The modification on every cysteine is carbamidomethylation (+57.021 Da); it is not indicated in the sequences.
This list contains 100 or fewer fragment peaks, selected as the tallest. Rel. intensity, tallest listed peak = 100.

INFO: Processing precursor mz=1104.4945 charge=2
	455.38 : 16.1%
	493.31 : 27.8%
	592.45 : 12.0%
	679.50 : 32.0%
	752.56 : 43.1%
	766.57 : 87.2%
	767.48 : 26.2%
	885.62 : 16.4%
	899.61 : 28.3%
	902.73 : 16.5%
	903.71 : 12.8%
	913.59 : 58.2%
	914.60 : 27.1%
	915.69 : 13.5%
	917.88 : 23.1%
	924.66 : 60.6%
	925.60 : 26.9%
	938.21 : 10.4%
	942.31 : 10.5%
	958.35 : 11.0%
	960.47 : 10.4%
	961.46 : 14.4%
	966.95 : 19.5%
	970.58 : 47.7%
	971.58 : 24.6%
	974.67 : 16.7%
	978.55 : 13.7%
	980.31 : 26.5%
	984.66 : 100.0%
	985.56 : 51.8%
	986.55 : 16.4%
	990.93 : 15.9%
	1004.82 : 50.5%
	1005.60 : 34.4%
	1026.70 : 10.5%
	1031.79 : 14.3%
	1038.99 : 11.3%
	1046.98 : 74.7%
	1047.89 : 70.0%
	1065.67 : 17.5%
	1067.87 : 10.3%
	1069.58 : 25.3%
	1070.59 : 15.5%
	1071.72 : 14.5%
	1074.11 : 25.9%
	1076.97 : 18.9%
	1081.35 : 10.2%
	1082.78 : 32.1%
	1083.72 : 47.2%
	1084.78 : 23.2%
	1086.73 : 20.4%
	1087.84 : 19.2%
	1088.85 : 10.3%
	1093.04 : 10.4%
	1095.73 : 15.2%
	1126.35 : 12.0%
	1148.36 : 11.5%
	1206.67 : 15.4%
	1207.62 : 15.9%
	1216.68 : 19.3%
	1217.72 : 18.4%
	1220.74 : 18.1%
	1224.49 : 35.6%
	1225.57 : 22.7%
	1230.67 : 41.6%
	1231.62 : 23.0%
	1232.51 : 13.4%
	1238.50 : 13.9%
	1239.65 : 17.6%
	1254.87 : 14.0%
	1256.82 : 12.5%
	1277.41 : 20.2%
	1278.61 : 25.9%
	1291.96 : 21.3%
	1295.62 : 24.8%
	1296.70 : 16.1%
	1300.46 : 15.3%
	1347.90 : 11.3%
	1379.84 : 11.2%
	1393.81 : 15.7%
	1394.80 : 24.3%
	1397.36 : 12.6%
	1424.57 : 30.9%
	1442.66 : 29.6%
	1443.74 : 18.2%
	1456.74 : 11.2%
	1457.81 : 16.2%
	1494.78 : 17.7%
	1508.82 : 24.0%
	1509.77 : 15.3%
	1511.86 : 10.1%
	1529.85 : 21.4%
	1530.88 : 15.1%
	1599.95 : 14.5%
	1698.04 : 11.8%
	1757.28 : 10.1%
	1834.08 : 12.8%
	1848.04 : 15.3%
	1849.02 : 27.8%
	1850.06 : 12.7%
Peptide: EACPELDYFVAFSSVSCGR[Methyl]
Estimated confidence: 85%
Monoisotopic mass: 2206.9663 Da | Explained intensity: 43% | Bond coverage: 12 of 18 | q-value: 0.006 | Protein match: Fatty acid synthase (Fasn, P19096) | Location: 2001-2019 | Taxon: Mus musculus | Precursor neutral mass: 2206.974 Da
Annotation:
493.31	y4
592.45	y5
679.50	y6
766.57	y7
913.59	y8
984.66	y9
1083.72	y10
1230.67	y11
1393.81	y12
1508.82	y13
1848.04	y16
924.66	y16++
1004.82	y17++
978.55	b8
1224.49	b10
1295.62	b11
1442.66	b12
1529.85	b13
1065.67	y10-H2O
960.47	b8-H2O
1206.67	b10-H2O
1511.86	b13-H2O
1095.73	precursor-H2O++
767.48	y7 isotope
914.60	y8 isotope
985.56	y9 isotope
1084.78	y10 isotope
1225.57	b10 isotope
1231.62	y11 isotope
1296.70	b11 isotope
1443.74	b12 isotope
1509.77	y13 isotope
1530.88	b13 isotope

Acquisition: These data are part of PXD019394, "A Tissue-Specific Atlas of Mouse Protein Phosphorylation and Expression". Organism: Mus musculus. Experimental condition: run type: fraction series; material: brain; extract: whole proteome, in-gel tryptic digest; fraction: 2. The protease here was trypsin. Fragment spectra were generated by CID and measured on LTQ Orbitrap. Fragment tolerance: 0.5 m/z.